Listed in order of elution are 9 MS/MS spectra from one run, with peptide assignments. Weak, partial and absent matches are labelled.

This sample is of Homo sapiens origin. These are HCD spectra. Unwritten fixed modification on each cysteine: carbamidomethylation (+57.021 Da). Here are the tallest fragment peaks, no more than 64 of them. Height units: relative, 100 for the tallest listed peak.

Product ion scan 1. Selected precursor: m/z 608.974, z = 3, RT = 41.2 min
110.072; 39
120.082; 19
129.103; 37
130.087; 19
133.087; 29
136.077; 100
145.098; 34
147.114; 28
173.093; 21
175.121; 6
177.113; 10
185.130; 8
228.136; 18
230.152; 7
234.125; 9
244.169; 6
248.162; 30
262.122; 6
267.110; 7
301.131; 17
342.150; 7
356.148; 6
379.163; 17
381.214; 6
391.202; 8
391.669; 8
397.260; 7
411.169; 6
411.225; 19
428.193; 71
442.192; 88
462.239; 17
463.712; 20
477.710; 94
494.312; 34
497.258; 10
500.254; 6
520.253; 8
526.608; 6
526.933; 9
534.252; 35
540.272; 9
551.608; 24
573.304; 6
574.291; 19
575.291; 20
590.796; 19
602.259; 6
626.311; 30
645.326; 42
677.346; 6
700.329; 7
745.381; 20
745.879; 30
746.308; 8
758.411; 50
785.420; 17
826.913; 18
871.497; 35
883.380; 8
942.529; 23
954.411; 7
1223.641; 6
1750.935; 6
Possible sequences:
#1 TAYHESGHAIIAYYTK 0.99
Source protein: ATP-dependent zinc metalloprotease YME1L1 (YME1L1, Q96TA2); Position in protein: 596-611
Ion assignments: 110.072: imm H; 129.103: y1-H2O+; 130.087: y1-NH3+; 136.077: imm Y; 145.098: a2+; 147.114: y1+; 173.093: b2+; 185.130: internal AI; 230.152: y2-H2O+; 248.162: y2+; 267.110: internal HE; 301.131: internal YH; 411.225: y3+; 442.192: b8++; 477.710: b9++; 497.258: y13+++; 534.252: b10++; 551.608: y14+++; 574.291: y4+; 575.291: y15+++; 590.796: b11++; 602.259: b5+; 626.311: b12++; 645.326: y5+; 745.381: y13++; 745.879: y13++ isotope; 746.308: b7+; 758.411: y6+; 826.913: y14++; 871.497: y7+; 883.380: b8+; 942.529: y8+; 954.411: b9+; 1223.641: y11+

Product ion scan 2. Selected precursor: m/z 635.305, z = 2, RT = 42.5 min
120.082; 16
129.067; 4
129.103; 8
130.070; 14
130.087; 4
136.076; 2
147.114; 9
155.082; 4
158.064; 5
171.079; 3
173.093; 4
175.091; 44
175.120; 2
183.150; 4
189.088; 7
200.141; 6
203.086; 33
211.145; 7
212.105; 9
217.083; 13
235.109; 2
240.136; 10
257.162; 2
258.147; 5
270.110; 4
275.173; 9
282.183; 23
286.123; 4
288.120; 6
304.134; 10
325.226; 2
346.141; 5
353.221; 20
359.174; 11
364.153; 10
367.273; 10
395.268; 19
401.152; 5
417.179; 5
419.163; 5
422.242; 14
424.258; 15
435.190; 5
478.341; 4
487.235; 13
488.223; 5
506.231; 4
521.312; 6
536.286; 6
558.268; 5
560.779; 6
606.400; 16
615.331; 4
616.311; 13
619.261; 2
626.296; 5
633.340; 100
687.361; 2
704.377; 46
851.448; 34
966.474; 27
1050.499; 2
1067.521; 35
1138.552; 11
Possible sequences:
#1 MATDFAPNFQK 0.99
Source protein: Ran-binding protein 6 (RANBP6, O60518); Position in protein: 434-444
Ion assignments: 120.082: imm F; 129.103: y1-H2O+; 130.087: y1-NH3+; 147.114: y1+; 155.082: internal AT-H2O; 173.093: internal AT; 175.091: a2+; 189.088: internal TD-CO; 203.086: b2+; 212.105: internal PN; 217.083: internal TD; 257.162: y2-H2O+; 258.147: y2-NH3+; 270.110: internal ATD-H2O; 275.173: y2+; 286.123: b3-H2O+; 288.120: internal ATD; 304.134: b3+; 346.141: internal TDF-H2O; 359.174: internal PNF; 364.153: internal TDF; 401.152: b4-H2O+; 419.163: b4+; 422.242: y3+; 435.190: internal ATDF; 487.235: internal PNFQ; 536.286: y4+; 560.779: y10-H2O++; 616.311: y5-NH3+; 619.261: b6-H2O+; 626.296: prec-H2O++; 633.340: y5+; 704.377: y6+; 851.448: y7+; 966.474: y8+; 1050.499: y9-NH3+; 1067.521: y9+; 1138.552: y10+

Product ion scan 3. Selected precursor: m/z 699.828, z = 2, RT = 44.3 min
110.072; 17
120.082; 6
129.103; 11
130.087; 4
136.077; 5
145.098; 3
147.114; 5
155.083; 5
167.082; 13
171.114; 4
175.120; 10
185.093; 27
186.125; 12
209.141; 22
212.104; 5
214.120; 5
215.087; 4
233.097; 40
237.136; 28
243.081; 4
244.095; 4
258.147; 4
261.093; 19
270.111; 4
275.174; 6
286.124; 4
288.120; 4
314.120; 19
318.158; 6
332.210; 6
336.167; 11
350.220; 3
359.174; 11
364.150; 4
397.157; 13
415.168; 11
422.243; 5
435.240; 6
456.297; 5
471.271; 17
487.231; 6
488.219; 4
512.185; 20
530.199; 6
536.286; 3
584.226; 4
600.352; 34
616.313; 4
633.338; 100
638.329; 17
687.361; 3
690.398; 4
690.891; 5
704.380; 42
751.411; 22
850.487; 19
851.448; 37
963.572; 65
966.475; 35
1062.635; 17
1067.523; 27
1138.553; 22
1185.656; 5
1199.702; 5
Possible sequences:
#1 Q(+0.98)MATDFAPNFQK 0.99
Source protein: Ran-binding protein 6 (RANBP6, O60518); Position in protein: 433-444
Ion assignments: 120.082: imm F; 129.103: y1-H2O+; 130.087: y1-NH3+; 147.114: y1+; 212.104: internal PN; 233.097: a2+; 243.081: b2-H2O+; 258.147: y2-NH3+; 261.093: b2+; 270.111: internal ATD-H2O; 275.174: y2+; 288.120: internal ATD; 314.120: b3-H2O+; 359.174: internal PNF; 415.168: b4-H2O+; 422.243: y3+; 487.231: internal PNFQ; 530.199: b5-H2O+; 536.286: y4+; 616.313: y5-NH3+; 633.338: y5+; 704.380: y6+; 851.448: y7+; 966.475: y8+; 1067.523: y9+; 1138.553: y10+

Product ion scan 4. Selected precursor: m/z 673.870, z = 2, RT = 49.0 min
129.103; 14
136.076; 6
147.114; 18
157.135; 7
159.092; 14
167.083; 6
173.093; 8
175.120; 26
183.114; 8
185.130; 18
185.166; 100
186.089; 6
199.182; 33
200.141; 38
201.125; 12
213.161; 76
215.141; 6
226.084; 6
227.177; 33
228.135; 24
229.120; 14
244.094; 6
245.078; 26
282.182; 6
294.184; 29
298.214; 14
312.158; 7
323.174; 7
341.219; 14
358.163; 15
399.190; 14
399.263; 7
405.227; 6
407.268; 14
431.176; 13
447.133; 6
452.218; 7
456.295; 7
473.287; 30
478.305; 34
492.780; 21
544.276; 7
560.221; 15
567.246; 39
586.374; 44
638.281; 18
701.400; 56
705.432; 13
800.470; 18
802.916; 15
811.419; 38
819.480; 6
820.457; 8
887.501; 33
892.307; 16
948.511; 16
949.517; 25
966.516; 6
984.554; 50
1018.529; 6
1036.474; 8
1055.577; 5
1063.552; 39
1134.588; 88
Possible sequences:
#1 VLAN(+0.98)ENNIALFK 0.60
#2 VLANEN(+0.98)NIALFK 0.25
The doubt is over which residue is modified.
Source protein: Ran-binding protein 6 (RANBP6, O60518); Position in protein: 209-220
Ion assignments for the leading candidate: 129.103: y1-H2O+; 147.114: y1+; 185.166: a2+; 213.161: b2+; 294.184: y2+; 298.214: internal IAL; 407.268: y3+; 478.305: y4+; 705.432: y6+; 819.480: y7+; 948.511: y8+; 1063.552: y9+; 1134.588: y10+

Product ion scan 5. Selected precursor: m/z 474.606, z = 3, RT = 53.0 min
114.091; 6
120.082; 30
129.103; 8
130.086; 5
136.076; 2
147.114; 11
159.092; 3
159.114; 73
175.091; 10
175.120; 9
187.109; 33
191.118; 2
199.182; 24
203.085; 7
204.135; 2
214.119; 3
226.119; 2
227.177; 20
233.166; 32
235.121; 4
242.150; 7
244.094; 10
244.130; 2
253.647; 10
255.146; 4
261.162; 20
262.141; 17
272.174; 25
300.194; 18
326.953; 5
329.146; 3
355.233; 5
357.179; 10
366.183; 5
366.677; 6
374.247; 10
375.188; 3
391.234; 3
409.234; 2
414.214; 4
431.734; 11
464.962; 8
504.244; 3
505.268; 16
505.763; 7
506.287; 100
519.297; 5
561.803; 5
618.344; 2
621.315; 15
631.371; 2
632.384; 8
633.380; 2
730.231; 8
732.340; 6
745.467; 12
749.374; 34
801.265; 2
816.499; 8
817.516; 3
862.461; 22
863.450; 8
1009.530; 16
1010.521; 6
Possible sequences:
#1 SVLLFLQDPHPR 0.99
Source protein: Ran-binding protein 6 (RANBP6, O60518); Position in protein: 411-422
Ion assignments: 120.082: imm F; 159.114: a2+; 175.120: y1+; 187.109: b2+; 199.182: internal LL-CO; 227.177: internal LL; 233.166: internal LF-CO; 235.121: internal PH; 242.150: internal LQ; 244.094: internal QD; 253.647: y4++; 255.146: y2-NH3+; 261.162: internal LF; 272.174: y2+; 300.194: b3+; 357.179: internal LQD; 366.183: y6-H2O++; 366.677: y6-NH3++; 374.247: internal LLF; 375.188: y6++; 409.234: y3+; 431.734: y7++; 505.268: y8++; 506.287: y4+; 621.315: y5+; 749.374: y6+; 862.461: y7+; 1009.530: y8+

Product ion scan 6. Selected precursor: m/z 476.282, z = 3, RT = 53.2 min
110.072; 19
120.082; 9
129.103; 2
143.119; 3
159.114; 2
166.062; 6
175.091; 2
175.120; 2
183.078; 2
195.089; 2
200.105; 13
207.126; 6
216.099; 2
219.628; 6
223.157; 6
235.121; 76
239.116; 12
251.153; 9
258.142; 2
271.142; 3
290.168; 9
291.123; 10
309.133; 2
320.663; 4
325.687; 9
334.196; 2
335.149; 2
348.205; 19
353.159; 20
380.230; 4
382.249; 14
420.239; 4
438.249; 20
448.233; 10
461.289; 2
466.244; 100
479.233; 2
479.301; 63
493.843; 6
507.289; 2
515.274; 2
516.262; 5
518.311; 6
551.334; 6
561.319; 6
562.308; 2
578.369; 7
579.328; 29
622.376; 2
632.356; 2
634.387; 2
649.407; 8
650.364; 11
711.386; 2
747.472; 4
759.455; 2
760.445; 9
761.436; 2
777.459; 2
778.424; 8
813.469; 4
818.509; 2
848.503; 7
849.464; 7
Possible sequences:
#1 HTNIIAQAVPHIL 0.99
Source protein: Ran-binding protein 6 (RANBP6, O60518); Position in protein: 305-317
Ion assignments: 110.072: imm H; 200.105: internal AQ; 207.126: internal PH-CO; 216.099: internal TN; 223.157: internal HI-CO; 235.121: internal PH; 239.116: b2+; 251.153: internal HI; 271.142: internal AQA; 290.168: b5++; 325.687: b6++; 335.149: b3-H2O+; 348.205: internal PHI; 353.159: b3+; 382.249: y3+; 438.249: a4+; 448.233: b4-H2O+; 461.289: y4-H2O+; 466.244: b4+; 479.301: y4+; 551.334: a5+; 561.319: b5-H2O+; 562.308: b5-NH3+; 578.369: y5+; 579.328: b5+; 632.356: b6-H2O+; 649.407: y6+; 650.364: b6+; 760.445: y7-NH3+; 777.459: y7+; 778.424: b7+; 848.503: y8+; 849.464: b8+

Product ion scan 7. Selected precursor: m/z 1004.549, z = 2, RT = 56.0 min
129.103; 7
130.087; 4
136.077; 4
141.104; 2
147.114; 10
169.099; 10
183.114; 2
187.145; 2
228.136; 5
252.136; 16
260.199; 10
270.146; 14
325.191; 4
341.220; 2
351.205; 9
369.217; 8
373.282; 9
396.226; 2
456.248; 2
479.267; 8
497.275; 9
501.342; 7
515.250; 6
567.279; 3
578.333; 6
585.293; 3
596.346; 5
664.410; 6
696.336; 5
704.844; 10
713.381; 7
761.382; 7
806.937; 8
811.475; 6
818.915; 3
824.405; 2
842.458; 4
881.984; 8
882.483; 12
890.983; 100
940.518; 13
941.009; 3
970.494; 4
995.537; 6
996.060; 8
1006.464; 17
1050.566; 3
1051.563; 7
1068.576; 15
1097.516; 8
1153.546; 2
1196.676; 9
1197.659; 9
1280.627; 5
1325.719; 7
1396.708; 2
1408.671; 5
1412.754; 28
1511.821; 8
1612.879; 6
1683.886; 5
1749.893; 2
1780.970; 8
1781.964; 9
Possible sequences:
#1 AGVPATVSEKQEFYQLLK 0.99
Source protein: Ran-binding protein 6 (RANBP6, O60518); Position in protein: 7-24
Ion assignments: 129.103: y1-H2O+; 130.087: y1-NH3+; 136.077: imm Y; 141.104: internal PA-CO; 147.114: y1+; 169.099: internal PA; 228.136: b3+; 252.136: internal PAT-H2O; 260.199: y2+; 270.146: internal PAT; 325.191: b4+; 369.217: internal VPAT; 373.282: y3+; 396.226: b5+; 456.248: internal PATVS; 479.267: b6-H2O+; 497.275: b6+; 501.342: y4+; 515.250: internal EKQE; 578.333: b7-H2O+; 585.293: internal PATVSE; 596.346: b7+; 664.410: y5+; 806.937: y13++; 811.475: y6+; 842.458: y14++; 881.984: y15-H2O++; 882.483: y15-H2O++ isotope; 890.983: y15++; 940.518: b10+; 995.537: prec-H2O++; 1050.566: b11-H2O+; 1068.576: b11+; 1196.676: y9+; 1325.719: y10+; 1412.754: y11+; 1511.821: y12+; 1612.879: y13+; 1780.970: y15+; 1781.964: y15+ isotope

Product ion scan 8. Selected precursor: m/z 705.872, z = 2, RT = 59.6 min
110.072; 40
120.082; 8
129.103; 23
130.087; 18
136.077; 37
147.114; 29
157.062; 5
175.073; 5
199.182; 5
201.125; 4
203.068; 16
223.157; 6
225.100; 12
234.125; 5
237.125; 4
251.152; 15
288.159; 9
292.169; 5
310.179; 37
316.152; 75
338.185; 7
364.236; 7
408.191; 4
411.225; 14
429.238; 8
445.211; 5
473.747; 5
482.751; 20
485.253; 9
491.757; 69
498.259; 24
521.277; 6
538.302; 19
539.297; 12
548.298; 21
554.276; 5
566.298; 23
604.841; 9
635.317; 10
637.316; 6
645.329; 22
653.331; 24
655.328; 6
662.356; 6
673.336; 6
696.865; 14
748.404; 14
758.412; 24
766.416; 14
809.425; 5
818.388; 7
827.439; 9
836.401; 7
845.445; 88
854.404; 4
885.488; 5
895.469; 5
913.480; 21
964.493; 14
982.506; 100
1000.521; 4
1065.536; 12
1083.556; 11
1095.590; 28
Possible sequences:
#1 SDILHSLFSTYK 0.99
Source protein: Ran-binding protein 6 (RANBP6, O60518); Position in protein: 851-862
Ion assignments: 110.072: imm H; 120.082: imm F; 129.103: y1-H2O+; 130.087: y1-NH3+; 136.077: imm Y; 147.114: y1+; 175.073: a2+; 201.125: internal SL; 203.068: b2+; 223.157: internal LH-CO; 225.100: internal HS; 251.152: internal LH; 288.159: a3+; 292.169: y2-H2O+; 310.179: y2+; 316.152: b3+; 338.185: internal LHS; 364.236: internal ILH; 411.225: y3+; 429.238: b4+; 482.751: y8-H2O++; 485.253: internal HSLF; 491.757: y8++; 498.259: y4+; 538.302: a5+; 539.297: y9-H2O++; 548.298: y9++; 566.298: b5+; 604.841: y10++; 635.317: b6-H2O+; 645.329: y5+; 653.331: b6+; 662.356: y11++; 696.865: prec-H2O++; 748.404: b7-H2O+; 758.412: y6+; 766.416: b7+; 827.439: y7-H2O+; 845.445: y7+; 885.488: a8+; 895.469: b8-H2O+; 913.480: b8+; 964.493: y8-H2O+; 982.506: y8+; 1000.521: b9+; 1083.556: b10-H2O+; 1095.590: y9+

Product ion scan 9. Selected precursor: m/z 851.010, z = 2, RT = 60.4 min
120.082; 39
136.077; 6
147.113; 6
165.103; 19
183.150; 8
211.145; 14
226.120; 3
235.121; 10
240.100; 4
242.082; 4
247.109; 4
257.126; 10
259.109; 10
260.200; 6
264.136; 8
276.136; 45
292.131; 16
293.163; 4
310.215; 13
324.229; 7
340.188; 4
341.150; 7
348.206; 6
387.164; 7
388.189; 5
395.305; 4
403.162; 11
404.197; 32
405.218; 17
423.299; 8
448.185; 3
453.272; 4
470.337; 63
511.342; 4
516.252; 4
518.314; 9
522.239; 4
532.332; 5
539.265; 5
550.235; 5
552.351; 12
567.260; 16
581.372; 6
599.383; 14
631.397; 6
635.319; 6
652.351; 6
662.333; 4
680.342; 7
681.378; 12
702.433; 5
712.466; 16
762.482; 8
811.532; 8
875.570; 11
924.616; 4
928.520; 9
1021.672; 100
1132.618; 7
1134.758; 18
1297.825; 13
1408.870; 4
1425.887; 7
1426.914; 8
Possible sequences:
#1 FQQYLPLVIEPLIK 0.99
Source protein: Ran-binding protein 6 (RANBP6, O60518); Position in protein: 627-640
Ion assignments: 120.082: imm F; 136.077: imm Y; 147.113: y1+; 183.150: internal LP-CO; 211.145: internal LP; 257.126: internal QQ; 259.109: b2-NH3+; 260.200: y2+; 264.136: internal QY-CO; 276.136: b2+; 292.131: internal QY; 310.215: internal PLV; 324.229: internal LPL; 340.188: internal IEP; 387.164: b3-NH3+; 404.197: b3+; 405.218: internal QYL; 423.299: internal LPLV; 453.272: internal IEPL; 470.337: y4+; 511.342: y9++; 539.265: a4+; 550.235: b4-NH3+; 567.260: b4+; 581.372: y5-H2O+; 599.383: y5+; 652.351: a5+; 662.333: b5-H2O+; 680.342: b5+; 712.466: y6+; 811.532: y7+; 924.616: y8+; 1021.672: y9+; 1134.758: y10+; 1297.825: y11+; 1408.870: y12-NH3+; 1425.887: y12+